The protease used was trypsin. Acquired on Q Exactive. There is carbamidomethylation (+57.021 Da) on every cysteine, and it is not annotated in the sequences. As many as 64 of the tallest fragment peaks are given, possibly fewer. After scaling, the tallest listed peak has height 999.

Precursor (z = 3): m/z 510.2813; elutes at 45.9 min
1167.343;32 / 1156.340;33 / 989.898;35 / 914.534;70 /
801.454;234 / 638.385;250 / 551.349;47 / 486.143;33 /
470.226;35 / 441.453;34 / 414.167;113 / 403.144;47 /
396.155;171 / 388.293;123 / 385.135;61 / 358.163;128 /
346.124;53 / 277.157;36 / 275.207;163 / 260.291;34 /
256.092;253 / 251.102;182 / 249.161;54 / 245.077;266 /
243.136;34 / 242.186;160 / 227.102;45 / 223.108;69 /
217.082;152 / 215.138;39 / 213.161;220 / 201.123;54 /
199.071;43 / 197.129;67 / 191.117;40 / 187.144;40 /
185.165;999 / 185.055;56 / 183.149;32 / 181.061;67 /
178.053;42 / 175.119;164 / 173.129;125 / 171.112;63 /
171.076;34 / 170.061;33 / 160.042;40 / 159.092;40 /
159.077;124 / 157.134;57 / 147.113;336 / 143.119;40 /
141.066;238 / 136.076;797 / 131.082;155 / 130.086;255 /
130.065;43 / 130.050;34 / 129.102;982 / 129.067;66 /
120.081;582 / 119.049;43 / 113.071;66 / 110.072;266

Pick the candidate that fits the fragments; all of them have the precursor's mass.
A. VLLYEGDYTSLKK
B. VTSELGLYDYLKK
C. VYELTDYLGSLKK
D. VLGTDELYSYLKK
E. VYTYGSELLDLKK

VLGTDELYSYLKK, choice D. For the b and y ions, the match counts are 4 for A, 5 for B, 3 for C, 8 for D and 3 for E.

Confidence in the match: 99%
Explained peaks: 147.11 [y1] | 275.21 [y2] | 388.29 [y3] | 551.35 [y4] | 638.39 [y5] | 801.45 [y6] | 914.53 [y7] | 213.16 [b2] | 129.10 [y1-H2O] | 130.09 [y1-NH3] | 185.17 [a2] | 242.19 [a3] | 346.12 [int TDE] | 358.16 [int DEL] | 396.16 [int YSY-H2O] | 403.14 [int GTDE] | 414.17 [int YSY] | 136.08 [imm(Y)]